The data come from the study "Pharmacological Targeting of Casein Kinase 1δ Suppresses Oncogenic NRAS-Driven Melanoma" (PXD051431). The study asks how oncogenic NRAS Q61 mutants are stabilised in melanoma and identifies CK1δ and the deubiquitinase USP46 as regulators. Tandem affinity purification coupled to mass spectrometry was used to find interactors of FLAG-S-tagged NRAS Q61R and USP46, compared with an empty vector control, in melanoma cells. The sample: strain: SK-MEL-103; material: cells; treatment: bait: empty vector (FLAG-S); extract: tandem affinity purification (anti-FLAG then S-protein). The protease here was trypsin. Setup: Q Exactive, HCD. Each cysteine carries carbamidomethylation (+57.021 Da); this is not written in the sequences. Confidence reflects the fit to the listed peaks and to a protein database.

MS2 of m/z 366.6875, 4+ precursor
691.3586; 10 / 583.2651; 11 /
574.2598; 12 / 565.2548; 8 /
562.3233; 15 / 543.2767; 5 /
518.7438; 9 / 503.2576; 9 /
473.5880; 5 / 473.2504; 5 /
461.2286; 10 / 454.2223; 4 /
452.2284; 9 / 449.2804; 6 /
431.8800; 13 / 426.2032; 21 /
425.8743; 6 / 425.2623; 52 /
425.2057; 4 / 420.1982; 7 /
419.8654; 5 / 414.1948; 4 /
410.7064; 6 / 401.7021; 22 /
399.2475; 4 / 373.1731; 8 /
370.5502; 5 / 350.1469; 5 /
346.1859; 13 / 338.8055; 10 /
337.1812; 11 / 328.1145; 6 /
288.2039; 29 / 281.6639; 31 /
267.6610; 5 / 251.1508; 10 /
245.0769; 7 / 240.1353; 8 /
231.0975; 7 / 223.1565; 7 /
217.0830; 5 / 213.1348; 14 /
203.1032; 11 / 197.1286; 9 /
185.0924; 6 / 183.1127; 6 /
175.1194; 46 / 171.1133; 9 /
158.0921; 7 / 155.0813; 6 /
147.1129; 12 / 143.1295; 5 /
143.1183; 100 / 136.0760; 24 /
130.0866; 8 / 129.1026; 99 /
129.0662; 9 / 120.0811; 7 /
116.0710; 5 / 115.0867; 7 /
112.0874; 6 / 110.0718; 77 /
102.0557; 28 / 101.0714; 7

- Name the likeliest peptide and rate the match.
  GIKEDTEEHHLR - 0.99

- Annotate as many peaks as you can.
  102.0557	E immonium
110.0718	H immonium
112.0874	R-NH3 immonium
143.1183	a2
158.0921	y1-NH3
171.1133	b2
175.1194	y1
203.1032	internal TE-CO
213.1348	y3(2+)
217.0830	internal DT
223.1565	internal HL-CO
231.0975	internal TE
245.0769	internal ED
251.1508	internal HL
281.6639	y4(2+)
288.2039	y2
337.1812	y5-H2O(2+)
346.1859	y5(2+)
373.1731	internal KED
401.7021	y6-H2O(2+)
410.7064	y6(2+)
425.2623	y3
431.8800	y10(3+)
452.2284	y7-H2O(2+)
461.2286	y7(2+)
518.7438	y8(2+)
543.2767	b5
562.3233	y4
574.2598	y9-H2O(2+)
583.2651	y9(2+)
691.3586	y5

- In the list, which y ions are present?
  y1, y2, y3, y4, y5, y6, y7, y8, y9 and y10.

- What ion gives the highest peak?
  The ion at m/z 143.1183 is a2, corresponding to the first 2 residues (GI), charge 1+, minus CO.

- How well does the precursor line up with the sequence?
  The calculated value is m/z 366.6864, and the resulting error is +3.0 ppm.